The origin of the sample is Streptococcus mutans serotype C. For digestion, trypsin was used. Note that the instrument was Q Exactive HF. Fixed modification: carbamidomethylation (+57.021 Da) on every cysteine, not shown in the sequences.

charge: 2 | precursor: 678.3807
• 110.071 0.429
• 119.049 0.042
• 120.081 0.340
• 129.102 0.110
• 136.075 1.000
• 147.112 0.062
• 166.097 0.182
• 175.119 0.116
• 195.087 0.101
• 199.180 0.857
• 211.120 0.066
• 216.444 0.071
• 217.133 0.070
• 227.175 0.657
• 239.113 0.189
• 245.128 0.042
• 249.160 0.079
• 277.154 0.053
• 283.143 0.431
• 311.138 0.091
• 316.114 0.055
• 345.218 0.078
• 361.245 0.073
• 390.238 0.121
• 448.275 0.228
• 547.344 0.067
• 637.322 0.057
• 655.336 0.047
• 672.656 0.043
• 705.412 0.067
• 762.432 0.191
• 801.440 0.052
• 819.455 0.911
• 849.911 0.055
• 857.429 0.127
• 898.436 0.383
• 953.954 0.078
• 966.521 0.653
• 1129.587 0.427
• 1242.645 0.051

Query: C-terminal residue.
The residue is lysine (K).

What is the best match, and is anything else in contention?
1) LLYFGGGTVSTIK 0.99

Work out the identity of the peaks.
immonium F 120.081, y1-H2O 129.102, immonium Y 136.075, y1 147.112, a2 199.180, b2 227.175, int(LY-CO) 249.160, int(LY) 277.154, int(YF-CO) 283.143, int(YF) 311.138, y3 361.245, b3 390.238, y4 448.275, y5 547.344, y7 705.412, y8 762.432, y9-H2O 801.440, y9 819.455, y10 966.521, y11 1129.587

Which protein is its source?
Cyclic-di-AMP phosphodiesterase (IGS65_007480, A0AAX1K1C2), residues 306 to 318.

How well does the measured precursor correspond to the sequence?
The theoretical m/z is 678.3821, which gives an error of -2.1 ppm.

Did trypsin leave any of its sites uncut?
None.